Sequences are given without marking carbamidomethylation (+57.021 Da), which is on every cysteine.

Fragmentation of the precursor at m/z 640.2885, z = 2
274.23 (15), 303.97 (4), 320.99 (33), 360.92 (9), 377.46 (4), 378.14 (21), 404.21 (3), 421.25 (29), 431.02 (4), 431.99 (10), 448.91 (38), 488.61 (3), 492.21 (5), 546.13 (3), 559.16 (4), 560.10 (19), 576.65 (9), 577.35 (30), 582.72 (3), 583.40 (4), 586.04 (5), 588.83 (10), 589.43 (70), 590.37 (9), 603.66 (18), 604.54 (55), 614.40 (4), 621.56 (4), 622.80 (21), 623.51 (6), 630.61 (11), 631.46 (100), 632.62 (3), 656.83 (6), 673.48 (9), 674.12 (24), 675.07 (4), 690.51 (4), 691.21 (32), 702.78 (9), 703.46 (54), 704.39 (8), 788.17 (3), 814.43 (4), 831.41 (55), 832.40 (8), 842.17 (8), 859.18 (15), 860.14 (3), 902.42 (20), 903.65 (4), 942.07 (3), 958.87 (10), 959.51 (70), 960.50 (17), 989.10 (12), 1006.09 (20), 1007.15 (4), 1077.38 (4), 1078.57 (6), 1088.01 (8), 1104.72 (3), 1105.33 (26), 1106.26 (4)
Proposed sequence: CCGAQNPAFVR (confidence 99%)
PTMs: only the fixed ones; Molecular formula: C52H82N18O16S2; Theoretical neutral mass: 1278.5598 Da; Mass error: +2.1 ppm; Bonds covered: 9 of 10; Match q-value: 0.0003; Source protein: N-acetylglucosamine-6-phosphate deacetylase (Amuc_0948, B2UQP5); Residues the ladder does not order: none
Peaks accounted for:
y2	274.23
b2	320.99
b3	378.14
y3-NH3	404.21
y3	421.25
b4-H2O	431.02
b4	448.91
y4	492.21
b5-H2O	559.16
b5-NH3	560.10
b5	577.35
y5	589.43
y5 M+1	590.37
prec-H2O²⁺	631.46
b6-NH3	674.12
b6-NH3 M+1	675.07
b6	691.21
y6	703.46
y6 M+1	704.39
b7	788.17
y7-NH3	814.43
y7	831.41
y7 M+1	832.40
b8-NH3	842.17
b8	859.18
b8 M+1	860.14
y8	902.42
y9	959.51
y9 M+1	960.50
b10	1105.33
b10 M+1	1106.26

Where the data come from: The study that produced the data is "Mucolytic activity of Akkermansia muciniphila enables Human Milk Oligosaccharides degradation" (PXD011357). The sample comes from Akkermansia muciniphila ATCC BAA-835. Cleavage enzyme: trypsin. Mass spectrometer: LTQ Orbitrap. Fragmentation method: CID. Expect fragment mass errors of up to 0.5 m/z.